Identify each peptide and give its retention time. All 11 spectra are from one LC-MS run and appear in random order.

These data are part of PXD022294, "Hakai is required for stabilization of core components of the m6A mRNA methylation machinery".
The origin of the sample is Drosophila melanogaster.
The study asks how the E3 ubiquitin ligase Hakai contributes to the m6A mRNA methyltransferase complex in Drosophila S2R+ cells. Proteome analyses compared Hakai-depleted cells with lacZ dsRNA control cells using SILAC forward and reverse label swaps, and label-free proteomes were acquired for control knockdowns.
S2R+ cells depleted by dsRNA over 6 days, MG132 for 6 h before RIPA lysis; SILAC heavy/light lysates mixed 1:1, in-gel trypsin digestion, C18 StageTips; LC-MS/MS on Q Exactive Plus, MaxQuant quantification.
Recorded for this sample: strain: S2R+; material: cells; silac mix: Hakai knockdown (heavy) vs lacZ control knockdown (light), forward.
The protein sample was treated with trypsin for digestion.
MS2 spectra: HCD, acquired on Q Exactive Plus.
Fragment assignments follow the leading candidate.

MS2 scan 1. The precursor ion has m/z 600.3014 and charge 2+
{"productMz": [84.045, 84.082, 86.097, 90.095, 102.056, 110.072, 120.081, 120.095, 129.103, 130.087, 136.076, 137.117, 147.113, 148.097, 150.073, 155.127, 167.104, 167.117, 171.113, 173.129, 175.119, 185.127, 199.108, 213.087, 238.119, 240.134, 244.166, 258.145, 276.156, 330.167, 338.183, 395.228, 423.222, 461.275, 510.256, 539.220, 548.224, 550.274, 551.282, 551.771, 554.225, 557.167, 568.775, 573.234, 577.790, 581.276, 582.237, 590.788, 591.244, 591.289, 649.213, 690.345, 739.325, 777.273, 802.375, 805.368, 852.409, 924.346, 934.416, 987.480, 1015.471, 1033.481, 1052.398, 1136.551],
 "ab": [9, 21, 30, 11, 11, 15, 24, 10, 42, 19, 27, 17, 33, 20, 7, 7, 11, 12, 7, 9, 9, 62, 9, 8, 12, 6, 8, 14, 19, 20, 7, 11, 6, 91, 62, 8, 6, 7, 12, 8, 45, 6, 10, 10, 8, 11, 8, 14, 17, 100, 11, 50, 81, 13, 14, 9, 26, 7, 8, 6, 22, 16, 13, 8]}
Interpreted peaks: imm. E-H2O 84.045 | imm. L/I 86.097 | imm. E 102.056 | imm. Y 136.076 | y1-H2O 167.117 | y1 185.127 | b3 395.228 | y3 461.275 | b4 510.256 | y5 690.345 | b6 739.325 | y6 805.368 | b7 852.409 | y7 934.416 | a8 987.480 | b8 1015.471 | y8 1033.481
Possible sequences:
1. R[+10.0083]VEDNDIYR[+10.0083] (prob. 0.99)
tR = 25.6 min

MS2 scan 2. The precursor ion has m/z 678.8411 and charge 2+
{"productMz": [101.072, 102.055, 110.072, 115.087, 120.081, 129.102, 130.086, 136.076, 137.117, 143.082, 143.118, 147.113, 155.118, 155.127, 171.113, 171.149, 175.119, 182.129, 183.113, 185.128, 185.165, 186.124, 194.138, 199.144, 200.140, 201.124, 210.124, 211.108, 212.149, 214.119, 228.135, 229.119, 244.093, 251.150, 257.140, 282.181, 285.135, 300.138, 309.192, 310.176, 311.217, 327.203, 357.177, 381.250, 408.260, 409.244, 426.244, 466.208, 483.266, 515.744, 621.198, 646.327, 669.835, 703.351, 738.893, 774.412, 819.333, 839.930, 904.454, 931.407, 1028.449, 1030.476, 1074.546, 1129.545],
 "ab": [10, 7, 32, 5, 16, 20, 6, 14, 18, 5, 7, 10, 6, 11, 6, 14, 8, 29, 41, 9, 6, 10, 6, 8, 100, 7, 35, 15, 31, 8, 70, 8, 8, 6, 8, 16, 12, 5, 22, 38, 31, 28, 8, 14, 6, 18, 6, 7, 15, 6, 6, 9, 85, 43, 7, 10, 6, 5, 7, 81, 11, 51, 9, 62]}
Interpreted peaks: a1 101.072 | imm. Y 136.076 | y1-H2O 137.117 | y1 155.127 | internal-VV-CO 171.149 | y2-H2O 194.138 | internal-VV 199.144 | a2 200.140 | b2-H2O 210.124 | b2-NH3 211.108 | y2 212.149 | b2 228.135 | b3-H2O 309.192 | b3-NH3 310.176 | y3 311.217 | b3 327.203 | b4-H2O 408.260 | b4-NH3 409.244 | y4 426.244 | y8^2 466.208 | y5 483.266 | y9^2 515.744 | y6 646.327 | p-H2O^2 669.835 | y7 703.351 | y8 931.407 | b9-H2O 1028.449 | y9 1030.476 | y10 1129.545
Possible sequences:
1. QVVVC[+125.0477]GYGDVGK[+8.0142] (prob. 0.99)
tR = 82.3 min

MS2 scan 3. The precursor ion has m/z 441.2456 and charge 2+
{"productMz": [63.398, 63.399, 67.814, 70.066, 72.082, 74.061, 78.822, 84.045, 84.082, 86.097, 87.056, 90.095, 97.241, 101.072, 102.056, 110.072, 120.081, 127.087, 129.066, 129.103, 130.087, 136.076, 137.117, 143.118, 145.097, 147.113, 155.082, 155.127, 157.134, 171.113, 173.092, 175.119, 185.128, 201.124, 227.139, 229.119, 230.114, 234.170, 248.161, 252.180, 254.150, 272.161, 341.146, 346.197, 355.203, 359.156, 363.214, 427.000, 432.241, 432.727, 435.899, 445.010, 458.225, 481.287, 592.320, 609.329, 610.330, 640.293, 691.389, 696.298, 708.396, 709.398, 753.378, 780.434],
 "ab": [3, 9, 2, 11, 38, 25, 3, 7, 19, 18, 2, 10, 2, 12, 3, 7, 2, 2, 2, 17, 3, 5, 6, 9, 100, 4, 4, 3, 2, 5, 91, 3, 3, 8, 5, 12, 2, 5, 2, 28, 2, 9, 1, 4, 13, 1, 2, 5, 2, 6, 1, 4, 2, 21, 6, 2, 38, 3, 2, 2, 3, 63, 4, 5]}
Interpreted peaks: imm. P 70.066 | imm. V 72.082 | a1 74.061 | imm. E-H2O 84.045 | imm. Q 101.072 | imm. E 102.056 | y1-H2O 137.117 | internal-AV-CO 143.118 | a2 145.097 | b2-H2O 155.082 | y1 155.127 | internal-AV 171.113 | b2 173.092 | internal-VE-CO 201.124 | internal-VE 229.119 | internal-TQ 230.114 | y2-H2O 234.170 | y2 252.180 | b3-H2O 254.150 | b3 272.161 | internal-ETQ-H2O 341.146 | y6-H2O^2 346.197 | y6^2 355.203 | internal-ETQ 359.156 | y3-NH3 363.214 | p-H2O^2 432.241 | p-NH3^2 432.727 | internal-VETQ 458.225 | y4 481.287 | y5-H2O 592.320 | y5 610.330 | y6-H2O 691.389 | y6 709.398 | y7 780.434
Possible sequences:
1. TAVETQPK[+8.0142] (prob. 0.99)
tR = 12.9 min

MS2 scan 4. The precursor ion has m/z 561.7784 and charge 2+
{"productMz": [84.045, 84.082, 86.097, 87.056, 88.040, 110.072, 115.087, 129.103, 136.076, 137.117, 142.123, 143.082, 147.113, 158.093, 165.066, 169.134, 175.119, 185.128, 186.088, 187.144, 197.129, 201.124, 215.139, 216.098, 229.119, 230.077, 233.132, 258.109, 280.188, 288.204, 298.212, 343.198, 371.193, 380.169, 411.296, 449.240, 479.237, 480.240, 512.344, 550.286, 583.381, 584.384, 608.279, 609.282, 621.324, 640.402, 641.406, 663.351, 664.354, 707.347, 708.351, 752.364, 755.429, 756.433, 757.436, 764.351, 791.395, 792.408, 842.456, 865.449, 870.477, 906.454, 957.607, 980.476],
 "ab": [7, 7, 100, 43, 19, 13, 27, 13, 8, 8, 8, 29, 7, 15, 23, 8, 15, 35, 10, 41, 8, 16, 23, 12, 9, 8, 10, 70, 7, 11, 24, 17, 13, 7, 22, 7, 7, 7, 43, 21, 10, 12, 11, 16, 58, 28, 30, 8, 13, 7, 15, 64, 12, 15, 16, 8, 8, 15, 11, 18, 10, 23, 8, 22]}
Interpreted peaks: imm. L/I 86.097 | imm. D 88.040 | a2 115.087 | imm. Y 136.076 | b2 143.082 | y1 185.128 | b3 258.109 | a4 343.198 | b4 371.193 | y3 449.240 | y4 550.286 | y5 621.324 | y6 752.364 | y7 865.449 | y8 980.476
Possible sequences:
1. AADLMATTYR[+10.0083] (prob. 0.99)
tR = 58.1 min

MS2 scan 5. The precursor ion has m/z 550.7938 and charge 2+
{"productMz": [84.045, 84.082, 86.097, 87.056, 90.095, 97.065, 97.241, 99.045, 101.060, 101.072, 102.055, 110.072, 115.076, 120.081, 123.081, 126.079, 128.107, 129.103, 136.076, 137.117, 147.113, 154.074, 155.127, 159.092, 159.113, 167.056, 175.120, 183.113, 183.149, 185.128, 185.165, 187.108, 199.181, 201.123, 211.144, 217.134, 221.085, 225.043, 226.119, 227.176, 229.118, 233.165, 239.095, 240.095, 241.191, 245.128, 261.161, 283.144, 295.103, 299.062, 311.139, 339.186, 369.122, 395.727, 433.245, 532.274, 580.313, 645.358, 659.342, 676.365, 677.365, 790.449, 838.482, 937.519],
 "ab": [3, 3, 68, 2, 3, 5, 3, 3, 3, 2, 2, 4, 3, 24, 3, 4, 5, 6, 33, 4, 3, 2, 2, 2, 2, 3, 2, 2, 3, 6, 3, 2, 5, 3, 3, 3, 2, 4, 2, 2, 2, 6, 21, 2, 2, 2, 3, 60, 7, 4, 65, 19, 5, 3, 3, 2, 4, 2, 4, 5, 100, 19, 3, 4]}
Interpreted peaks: imm. L/I 86.097 | imm. F 120.081 | imm. Y 136.076 | internal-IP-CO 183.149 | y1 185.128 | internal-IP 211.144 | internal-PF-CO 217.134 | internal-FI-CO 233.165 | internal-PF 245.128 | internal-FI 261.161 | a2 283.144 | b2 311.139 | y5^2 339.186 | y6^2 395.727 | y3 433.245 | y4 580.313 | y5 677.365 | y6 790.449 | y7 937.519
Possible sequences:
1. YFIPFFTR[+10.0083] (prob. 0.99)
tR = 140.6 min

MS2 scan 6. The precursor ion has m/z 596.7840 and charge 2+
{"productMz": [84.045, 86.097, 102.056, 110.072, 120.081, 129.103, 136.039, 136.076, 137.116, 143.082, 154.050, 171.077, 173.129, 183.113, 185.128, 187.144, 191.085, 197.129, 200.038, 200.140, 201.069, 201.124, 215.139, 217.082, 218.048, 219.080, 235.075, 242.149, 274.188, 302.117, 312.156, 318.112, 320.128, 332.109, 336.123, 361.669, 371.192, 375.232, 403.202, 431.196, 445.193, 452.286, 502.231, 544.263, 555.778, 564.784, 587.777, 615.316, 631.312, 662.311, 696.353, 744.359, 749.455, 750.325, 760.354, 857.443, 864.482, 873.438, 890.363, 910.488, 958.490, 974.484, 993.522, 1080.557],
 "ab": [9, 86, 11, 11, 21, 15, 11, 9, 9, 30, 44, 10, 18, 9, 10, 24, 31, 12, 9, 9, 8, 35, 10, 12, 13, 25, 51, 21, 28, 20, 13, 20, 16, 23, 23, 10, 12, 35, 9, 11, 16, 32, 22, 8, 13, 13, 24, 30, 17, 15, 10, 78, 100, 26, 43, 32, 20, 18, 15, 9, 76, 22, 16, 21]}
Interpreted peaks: imm. E-H2O 84.045 | imm. L/I 86.097 | imm. E 102.056 | b2-CH4SO 171.077 | y1 185.128 | b2 235.075 | y2 242.149 | b3-H2O 318.112 | b3 336.123 | y3 371.192 | b4-H2O 431.196 | y4 502.231 | y9-H2O^2 544.263 | p-CH4SO^2 564.784 | p-H2O^2 587.777 | y5 615.316 | y6 744.359 | y7 857.443 | y8 958.490
Possible sequences:
1. SM[+15.9949]TIEIMEGR[+10.0083] (prob. 0.99)
tR = 64.4 min

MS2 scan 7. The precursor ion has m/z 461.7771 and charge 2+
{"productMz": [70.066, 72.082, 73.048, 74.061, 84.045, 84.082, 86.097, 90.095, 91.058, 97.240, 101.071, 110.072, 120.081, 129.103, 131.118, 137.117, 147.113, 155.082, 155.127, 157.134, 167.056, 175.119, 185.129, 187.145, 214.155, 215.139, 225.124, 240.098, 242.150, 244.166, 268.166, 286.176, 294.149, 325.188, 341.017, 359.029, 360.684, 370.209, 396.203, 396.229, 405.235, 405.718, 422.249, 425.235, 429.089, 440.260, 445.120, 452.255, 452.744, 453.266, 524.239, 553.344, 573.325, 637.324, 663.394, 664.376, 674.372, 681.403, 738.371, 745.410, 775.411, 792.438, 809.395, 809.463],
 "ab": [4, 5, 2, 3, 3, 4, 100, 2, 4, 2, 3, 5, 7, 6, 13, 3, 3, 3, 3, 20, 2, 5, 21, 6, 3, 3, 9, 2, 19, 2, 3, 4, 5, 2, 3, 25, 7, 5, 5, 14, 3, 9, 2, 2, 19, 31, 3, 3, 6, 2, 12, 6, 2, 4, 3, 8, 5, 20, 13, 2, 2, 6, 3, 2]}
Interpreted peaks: imm. P 70.066 | imm. T 74.061 | imm. Q-NH3 84.045 | imm. L/I 86.097 | imm. Q 101.071 | y1-H2O 137.117 | y1 155.127 | a2 214.155 | b2-NH3 225.124 | b2 242.150 | b3 370.209 | y7-H2O^2 396.229 | y7^2 405.235 | y4-H2O 422.249 | y4 440.260 | p-NH3^2 453.266 | y5 553.344 | y6-H2O 663.394 | y6-NH3 664.376 | y6 681.403 | y7-NH3 792.438 | y7 809.463
Possible sequences:
1. IQQIPSTK[+8.0142] (prob. 0.99)
tR = 29.3 min

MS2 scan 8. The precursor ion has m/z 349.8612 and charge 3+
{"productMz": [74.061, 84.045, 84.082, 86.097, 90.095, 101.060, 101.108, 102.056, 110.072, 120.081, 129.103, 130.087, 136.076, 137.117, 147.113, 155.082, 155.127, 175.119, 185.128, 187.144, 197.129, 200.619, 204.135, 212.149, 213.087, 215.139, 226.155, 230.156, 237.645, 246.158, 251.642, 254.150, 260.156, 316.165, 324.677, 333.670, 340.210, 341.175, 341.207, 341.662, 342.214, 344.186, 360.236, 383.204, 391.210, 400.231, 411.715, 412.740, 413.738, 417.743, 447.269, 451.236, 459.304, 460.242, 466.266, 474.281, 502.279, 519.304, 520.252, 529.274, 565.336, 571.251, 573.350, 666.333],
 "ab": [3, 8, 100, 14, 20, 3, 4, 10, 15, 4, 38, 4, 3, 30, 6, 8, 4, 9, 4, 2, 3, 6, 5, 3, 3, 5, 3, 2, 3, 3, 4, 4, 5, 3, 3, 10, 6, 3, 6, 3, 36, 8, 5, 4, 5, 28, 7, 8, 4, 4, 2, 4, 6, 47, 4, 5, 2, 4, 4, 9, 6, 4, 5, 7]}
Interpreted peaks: imm. Q-NH3 84.045 | imm. K-NH3 84.082 | a1 101.108 | imm. H 110.072 | y1 175.119 | y3^2 200.619 | b2 226.155 | b5-NH3^2 251.642 | internal-PGV 254.150 | b5^2 260.156 | b6-NH3^2 316.165 | b6^2 324.677 | y5^2 333.670 | p-NH3^3 344.186 | y6^2 383.204 | internal-PGVH 391.210 | y3 400.231 | y7^2 411.715 | y8^2 460.242 | b5-NH3 502.279 | b5 519.304 | internal-PGVHQ[+0.9840] 520.252 | y4 529.274 | y5 666.333
Possible sequences:
1. KPGVHQ[+0.9840]PQR (prob. 0.99)
tR = 9.9 min

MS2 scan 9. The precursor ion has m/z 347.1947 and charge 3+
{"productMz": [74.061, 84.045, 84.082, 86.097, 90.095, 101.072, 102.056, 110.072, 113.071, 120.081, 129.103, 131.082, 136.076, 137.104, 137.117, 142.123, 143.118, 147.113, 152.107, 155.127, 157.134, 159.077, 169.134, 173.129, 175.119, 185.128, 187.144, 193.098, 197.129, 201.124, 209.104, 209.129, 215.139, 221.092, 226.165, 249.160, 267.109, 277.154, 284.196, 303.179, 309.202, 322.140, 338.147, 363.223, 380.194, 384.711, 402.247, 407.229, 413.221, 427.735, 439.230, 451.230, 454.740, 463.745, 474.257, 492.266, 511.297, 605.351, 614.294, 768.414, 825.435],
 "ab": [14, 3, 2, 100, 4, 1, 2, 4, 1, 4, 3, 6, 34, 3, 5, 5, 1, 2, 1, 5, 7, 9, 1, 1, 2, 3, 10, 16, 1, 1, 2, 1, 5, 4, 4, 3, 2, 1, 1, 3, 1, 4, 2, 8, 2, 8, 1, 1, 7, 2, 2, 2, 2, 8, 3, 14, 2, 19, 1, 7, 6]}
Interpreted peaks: imm. T 74.061 | imm. E-H2O 84.045 | imm. L/I 86.097 | imm. E 102.056 | imm. H 110.072 | internal-TG-CO 131.082 | imm. Y 136.076 | y1-H2O 137.117 | y1 155.127 | internal-TG 159.077 | a2 187.144 | internal-GY-CO 193.098 | b2-H2O 197.129 | internal-HA 209.104 | b2 215.139 | internal-GY 221.092 | y2 226.165 | internal-YI-CO 249.160 | internal-EH 267.109 | internal-YI 277.154 | y5^2 303.179 | internal-TGY 322.140 | internal-EHA 338.147 | y3 363.223 | internal-IEH 380.194 | y6^2 384.711 | y7^2 413.221 | internal-IEHA 451.230 | y8-H2O^2 454.740 | y8^2 463.745 | y4-H2O 474.257 | y4 492.266 | y5 605.351 | y6 768.414 | y7 825.435
Possible sequences:
1. ITGYIEHAK[+8.0142] (prob. 0.99)
tR = 25.6 min

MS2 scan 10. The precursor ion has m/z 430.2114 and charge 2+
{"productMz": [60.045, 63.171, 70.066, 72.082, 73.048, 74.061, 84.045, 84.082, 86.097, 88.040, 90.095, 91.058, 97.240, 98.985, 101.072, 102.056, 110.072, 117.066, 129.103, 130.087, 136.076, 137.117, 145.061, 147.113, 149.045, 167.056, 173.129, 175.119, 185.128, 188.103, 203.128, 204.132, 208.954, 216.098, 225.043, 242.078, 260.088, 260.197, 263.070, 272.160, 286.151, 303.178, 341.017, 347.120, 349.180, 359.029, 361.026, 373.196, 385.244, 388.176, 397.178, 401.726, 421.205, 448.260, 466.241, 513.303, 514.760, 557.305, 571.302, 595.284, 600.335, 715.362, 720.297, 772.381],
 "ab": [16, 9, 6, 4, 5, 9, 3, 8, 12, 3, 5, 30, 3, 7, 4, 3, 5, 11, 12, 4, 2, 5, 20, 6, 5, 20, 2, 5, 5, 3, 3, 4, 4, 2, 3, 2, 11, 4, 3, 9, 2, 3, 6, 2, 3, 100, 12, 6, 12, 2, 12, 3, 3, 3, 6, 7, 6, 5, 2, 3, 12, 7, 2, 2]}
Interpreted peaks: a1 60.045 | imm. Q-NH3 84.045 | imm. L/I 86.097 | imm. D 88.040 | imm. Q 101.072 | a2 117.066 | b2 145.061 | y1 185.128 | b3-H2O 242.078 | b3 260.088 | y2 272.160 | b4 347.120 | y6-H2O^2 349.180 | y3 385.244 | p-H2O^2 421.205 | y4 513.303 | y5 600.335 | y6 715.362 | y7 772.381
Possible sequences:
1. SGDSQLSR[+10.0083] (prob. 0.99)
tR = 11.4 min

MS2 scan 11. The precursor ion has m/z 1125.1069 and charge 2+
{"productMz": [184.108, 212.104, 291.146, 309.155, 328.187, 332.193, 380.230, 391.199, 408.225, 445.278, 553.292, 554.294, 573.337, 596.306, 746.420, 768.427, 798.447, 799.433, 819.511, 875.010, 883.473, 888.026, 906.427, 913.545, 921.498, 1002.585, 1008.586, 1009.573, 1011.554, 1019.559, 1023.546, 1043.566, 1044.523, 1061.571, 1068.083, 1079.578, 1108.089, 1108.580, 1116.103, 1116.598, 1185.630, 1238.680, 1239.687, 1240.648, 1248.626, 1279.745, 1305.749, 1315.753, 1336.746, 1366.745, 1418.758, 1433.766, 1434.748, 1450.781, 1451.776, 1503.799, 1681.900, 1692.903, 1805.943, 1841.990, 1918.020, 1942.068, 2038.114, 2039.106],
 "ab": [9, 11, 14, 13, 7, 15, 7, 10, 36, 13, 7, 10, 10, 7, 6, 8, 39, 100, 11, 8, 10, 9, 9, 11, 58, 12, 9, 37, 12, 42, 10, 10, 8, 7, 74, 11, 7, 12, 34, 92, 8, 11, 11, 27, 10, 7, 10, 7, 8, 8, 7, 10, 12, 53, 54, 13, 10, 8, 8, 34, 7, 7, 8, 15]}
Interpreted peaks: a2 184.108 | b2 212.104 | b3-H2O 291.146 | b3 309.155 | y3 332.193 | a4 380.230 | b4-NH3 391.199 | b4 408.225 | y4 445.278 | y5 573.337 | internal-PQ[+0.9840]QLQ 596.306 | b7 746.420 | y7 799.433 | b8 883.473 | y16^2 921.498 | y9 1009.573 | y18^2 1019.559 | b18^2 1023.546 | y19^2 1068.083 | p-H2O^2 1116.103 | p-NH3^2 1116.598 | y11 1238.680 | y11 M+1 1239.687 | b11 1240.648 | y12 1366.745 | b13-NH3 1433.766 | b13 1450.781 | b13 M+1 1451.776 | y13 1503.799 | y16 1841.990 | b17 1918.020 | y18 2038.114 | y18 M+1 2039.106
Possible sequences:
1. NPPVPQLHQTQPIPQ[+0.9840]QLQGK (prob. 0.85)
2. NPPVPQLHQTQPIPQQ[+0.9840]LQGK (prob. 0.05)
Same sequence; the site is what is uncertain.
tR = 82.5 min